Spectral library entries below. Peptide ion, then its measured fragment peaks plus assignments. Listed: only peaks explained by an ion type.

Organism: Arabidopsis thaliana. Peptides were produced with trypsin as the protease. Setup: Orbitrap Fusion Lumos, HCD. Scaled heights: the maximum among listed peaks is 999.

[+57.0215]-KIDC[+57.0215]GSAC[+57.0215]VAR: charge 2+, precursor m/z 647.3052
141.065 / 11 int SA-H2O, 158.128 / 16 a1, 159.076 / 17 int SA, 175.118 / 132 y1, 186.123 / 514 b1, 246.156 / 30 y2, 271.212 / 108 a2, 281.197 / 34 b2-H2O, 282.181 / 17 b2-NH3, 299.207 / 47 b2,
345.223 / 19 y3, 386.239 / 16 a3, 414.233 / 47 b3, 488.224 / 14 y4-NH3, 546.265 / 14 a4, 574.259 / 26 b4, 576.288 / 47 y5, 663.323 / 46 y6, 720.344 / 169 y7, 863.349 / 20 y8-NH3,
880.374 / 411 y8, 977.387 / 26 y9-H2O, 978.378 / 43 y9-NH3, 995.399 / 999 y9, 1108.483 / 495 y10
Match probability: 0.85